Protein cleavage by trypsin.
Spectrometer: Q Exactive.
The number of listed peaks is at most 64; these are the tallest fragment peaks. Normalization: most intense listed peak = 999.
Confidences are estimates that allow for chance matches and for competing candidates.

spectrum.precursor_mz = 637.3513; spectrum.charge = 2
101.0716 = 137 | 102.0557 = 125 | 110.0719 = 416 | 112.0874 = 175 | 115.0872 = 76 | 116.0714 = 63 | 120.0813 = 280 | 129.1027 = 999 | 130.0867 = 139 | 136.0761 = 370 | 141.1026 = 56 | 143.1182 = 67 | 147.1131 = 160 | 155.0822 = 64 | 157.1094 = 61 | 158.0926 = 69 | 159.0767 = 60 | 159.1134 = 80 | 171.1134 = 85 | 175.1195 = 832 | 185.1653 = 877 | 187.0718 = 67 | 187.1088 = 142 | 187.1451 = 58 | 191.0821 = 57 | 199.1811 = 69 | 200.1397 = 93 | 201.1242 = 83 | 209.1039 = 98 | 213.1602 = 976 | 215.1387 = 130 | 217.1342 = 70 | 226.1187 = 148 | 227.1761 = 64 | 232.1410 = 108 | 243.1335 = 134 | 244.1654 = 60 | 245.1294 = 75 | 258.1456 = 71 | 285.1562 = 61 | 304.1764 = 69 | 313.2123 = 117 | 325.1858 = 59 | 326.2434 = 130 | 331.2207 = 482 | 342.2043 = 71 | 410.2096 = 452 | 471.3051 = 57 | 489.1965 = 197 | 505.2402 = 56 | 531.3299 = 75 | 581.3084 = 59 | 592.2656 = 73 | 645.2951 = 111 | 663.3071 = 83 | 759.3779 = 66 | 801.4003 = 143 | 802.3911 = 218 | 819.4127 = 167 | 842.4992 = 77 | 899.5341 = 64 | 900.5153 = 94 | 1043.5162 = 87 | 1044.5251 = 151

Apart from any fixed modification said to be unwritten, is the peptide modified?
Modifications to report: none.

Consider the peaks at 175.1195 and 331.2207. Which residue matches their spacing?
They sit 156.1012 apart, and that matches arginine (R) (residue mass 156.1011).

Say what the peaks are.
b2 (213.1602); a2 (185.1653); y1 (175.1195); y2 (331.2207); y6++ (410.2096); imm. F (120.0813); y6-NH3 (802.3911); int PFED (489.1965); imm. R-NH3 (112.0874); y6 (819.4127); y6-H2O (801.4003); int IE (243.1335); int IE-CO (215.1387); b3 (326.2434); imm. E (102.0557); y2-H2O (313.2123); int PF (245.1294); int VIE (342.2043); int PF-CO (217.1342); y1-NH3 (158.0926); y1-H2O (157.1094)

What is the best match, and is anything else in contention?
IVIEPFEDRR [0.99]

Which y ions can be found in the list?
y1, y2 and y6.

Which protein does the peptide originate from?
Lipoprotein (NITMOv2_0584, A0A0K2G7W4), residues 49 to 58.

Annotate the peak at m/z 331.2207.
m/z 331.2207: y2, the last 2 residues (RR), charge 1+.

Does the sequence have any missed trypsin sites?
1, namely after R9.